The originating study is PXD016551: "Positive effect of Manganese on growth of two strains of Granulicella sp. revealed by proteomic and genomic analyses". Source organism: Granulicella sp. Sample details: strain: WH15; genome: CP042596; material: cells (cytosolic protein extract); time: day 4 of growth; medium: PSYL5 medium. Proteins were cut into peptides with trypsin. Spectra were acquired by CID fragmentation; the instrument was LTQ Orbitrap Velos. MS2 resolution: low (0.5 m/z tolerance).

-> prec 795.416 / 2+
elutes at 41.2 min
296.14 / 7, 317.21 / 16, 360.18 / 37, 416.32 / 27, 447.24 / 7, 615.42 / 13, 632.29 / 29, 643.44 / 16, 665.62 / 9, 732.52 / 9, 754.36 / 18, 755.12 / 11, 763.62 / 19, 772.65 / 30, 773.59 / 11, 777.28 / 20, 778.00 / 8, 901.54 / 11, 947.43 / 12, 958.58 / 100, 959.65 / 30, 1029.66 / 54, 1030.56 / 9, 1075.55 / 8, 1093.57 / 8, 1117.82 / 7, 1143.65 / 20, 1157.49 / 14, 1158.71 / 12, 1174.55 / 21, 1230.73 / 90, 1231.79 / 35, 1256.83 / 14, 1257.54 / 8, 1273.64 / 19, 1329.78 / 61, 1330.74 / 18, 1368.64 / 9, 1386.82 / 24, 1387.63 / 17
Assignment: M(ox)IVSNAGEEGAVVIGK [99%]
Mods: oxidation on M1
Chemical formula: C67H116N18O24S
Cleavages seen: 12 of 15
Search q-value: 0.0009
Neutral mass: 1588.817 Da
Residues the ladder does not order: M1-I2, G10-A11, G15-K16
Ions assigned: 317.21 y3; 416.32 y4; 643.44 y7; 772.65 y8; 901.54 y9; 958.58 y10; 1029.66 y11; 1143.65 y12; 1230.73 y13; 1329.78 y14; 665.62 y14^2; 360.18 b3; 447.24 b4; 632.29 b6; 947.43 b9; 1075.55 b11; 1174.55 b12; 1273.64 b13; 1386.82 b14; 615.42 b6-NH3; 1157.49 b12-NH3; 1368.64 b14-H2O; 773.59 y8 iso1; 959.65 y10 iso1; 1030.56 y11 iso1; 1231.79 y13 iso1; 1330.74 y14 iso1; 1387.63 b14 iso1